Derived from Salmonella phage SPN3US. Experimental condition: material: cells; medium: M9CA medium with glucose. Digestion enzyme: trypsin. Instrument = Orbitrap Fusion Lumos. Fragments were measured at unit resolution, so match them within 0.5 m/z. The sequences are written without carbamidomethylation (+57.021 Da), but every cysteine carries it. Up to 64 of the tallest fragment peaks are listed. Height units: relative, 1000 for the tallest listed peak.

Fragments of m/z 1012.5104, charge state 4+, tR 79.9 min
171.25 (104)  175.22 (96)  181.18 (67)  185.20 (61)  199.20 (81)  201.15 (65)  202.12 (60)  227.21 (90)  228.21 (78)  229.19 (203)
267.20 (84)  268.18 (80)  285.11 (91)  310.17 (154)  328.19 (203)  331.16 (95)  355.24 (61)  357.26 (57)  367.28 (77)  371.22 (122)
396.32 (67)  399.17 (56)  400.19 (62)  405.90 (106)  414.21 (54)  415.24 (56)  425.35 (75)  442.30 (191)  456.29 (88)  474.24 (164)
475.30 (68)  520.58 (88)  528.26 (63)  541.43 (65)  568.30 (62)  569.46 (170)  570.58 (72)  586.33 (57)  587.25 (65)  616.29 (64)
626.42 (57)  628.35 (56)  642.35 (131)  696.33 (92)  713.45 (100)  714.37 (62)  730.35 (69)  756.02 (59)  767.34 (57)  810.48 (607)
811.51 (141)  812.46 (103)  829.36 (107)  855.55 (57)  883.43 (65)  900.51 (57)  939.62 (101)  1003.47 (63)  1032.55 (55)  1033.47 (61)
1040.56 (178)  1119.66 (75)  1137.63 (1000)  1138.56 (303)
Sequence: VEVQGDLNNALTQNPEQM[+15.9949]NNVAVNSTLPTEPATVAPVR, probability 90%
Elemental formula: C170H280N50O62S
Error: +2.7 ppm
Intensity explained: 61%
Bonds covered: 15 of 37
Observed mass: 4046.012 Da
Residues whose order the peaks leave open: V1-E2, G5-D6, L7-N8, N9-L27, P36-V37
Identified fragments:
  1137.63 y11
  810.48 y8
  1138.56 y11 iso1
  328.19 b3
  229.19 b2
  442.30 y4
  1040.56 y10
  569.46 y11(2+)
  310.17 b3-H2O
  811.51 y8 iso1
  642.35 y6
  371.22 y3
  405.90 y8(2+)
  939.62 y9
  713.45 y7
  175.22 y1
  696.33 y7-NH3
  456.29 b4
  425.35 y4-NH3
  1119.66 y11-H2O
  541.43 y5
  201.15 a2
  357.26 y7(2+)
  855.55 b8
  628.35 b6